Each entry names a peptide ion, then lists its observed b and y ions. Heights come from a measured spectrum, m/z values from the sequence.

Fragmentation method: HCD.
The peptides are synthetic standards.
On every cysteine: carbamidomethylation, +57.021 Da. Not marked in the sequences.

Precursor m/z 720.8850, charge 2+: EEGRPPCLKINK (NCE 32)
• 147.113 | 26 (y1)
• 261.156 | 100 (y2)
• 374.240 | 35 (y3)
• 472.215 | 37 (b4)
• 534.269 | 19 (b9++)
• 590.811 | 61 (b10++)
• 591.842 | 21 (y10++)
• 647.832 | 41 (b11++)
• 826.351 | 25 (b7)
• 939.435 | 58 (b8)
• 969.555 | 28 (y8)
• 1067.530 | 78 (b9)
• 1180.614 | 41 (b10)
• 1294.657 | 13 (b11)

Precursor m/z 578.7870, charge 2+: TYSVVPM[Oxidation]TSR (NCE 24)
• 265.118 | 35 (b2)
• 304.147 | 5 (y5++)
• 352.150 | 11 (b3)
• 353.681 | 3 (y6++)
• 446.731 | 3 (y8++)
• 451.219 | 12 (b4)
• 528.263 | 2 (y9++)
• 550.287 | 10 (b5)
• 607.287 | 100 (y5)
• 706.355 | 37 (y6)
• 805.424 | 16 (y7)
• 892.456 | 86 (y8)

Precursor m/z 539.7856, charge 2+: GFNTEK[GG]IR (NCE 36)
• 175.119 | 40 (y1)
• 205.097 | 30 (b2)
• 288.203 | 30 (y2)
• 319.140 | 6 (b3)
• 330.195 | 1 (y4++)
• 380.719 | 5 (y5++)
• 530.341 | 63 (y3)
• 659.383 | 80 (y4)
• 760.431 | 95 (y5)
• 874.474 | 100 (y6)